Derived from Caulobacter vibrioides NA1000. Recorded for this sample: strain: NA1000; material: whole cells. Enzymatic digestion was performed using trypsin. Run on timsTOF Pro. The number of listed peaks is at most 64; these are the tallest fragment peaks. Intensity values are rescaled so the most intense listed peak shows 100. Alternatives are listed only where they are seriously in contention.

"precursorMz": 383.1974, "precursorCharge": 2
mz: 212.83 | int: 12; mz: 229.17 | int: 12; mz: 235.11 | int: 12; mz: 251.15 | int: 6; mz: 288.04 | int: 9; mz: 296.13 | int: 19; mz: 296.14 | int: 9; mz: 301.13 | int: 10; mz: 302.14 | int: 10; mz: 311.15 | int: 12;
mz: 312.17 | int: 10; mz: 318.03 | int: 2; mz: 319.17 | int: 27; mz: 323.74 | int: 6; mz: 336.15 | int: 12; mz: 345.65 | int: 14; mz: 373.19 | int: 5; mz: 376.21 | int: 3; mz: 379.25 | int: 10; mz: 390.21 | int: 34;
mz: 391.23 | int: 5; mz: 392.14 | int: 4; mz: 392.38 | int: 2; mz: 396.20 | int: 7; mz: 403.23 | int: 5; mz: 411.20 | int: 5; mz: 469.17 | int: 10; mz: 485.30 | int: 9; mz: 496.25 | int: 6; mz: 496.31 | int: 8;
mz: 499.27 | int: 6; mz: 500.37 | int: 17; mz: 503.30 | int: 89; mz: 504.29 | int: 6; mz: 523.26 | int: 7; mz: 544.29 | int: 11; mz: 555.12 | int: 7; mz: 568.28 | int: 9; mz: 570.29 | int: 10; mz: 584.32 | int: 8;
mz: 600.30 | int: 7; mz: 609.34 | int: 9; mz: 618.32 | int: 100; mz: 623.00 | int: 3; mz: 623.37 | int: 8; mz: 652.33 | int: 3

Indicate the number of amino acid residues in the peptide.
It has 7 residues.

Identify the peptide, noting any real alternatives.
FDIASGR
Probability correct: 0.99
Also possible: -

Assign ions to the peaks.
618.32 = y6, 503.30 = y5, 390.21 = y4, 319.17 = y3, 302.14 = y3-NH3, 600.30 = y6-H2O, 373.19 = y4-NH3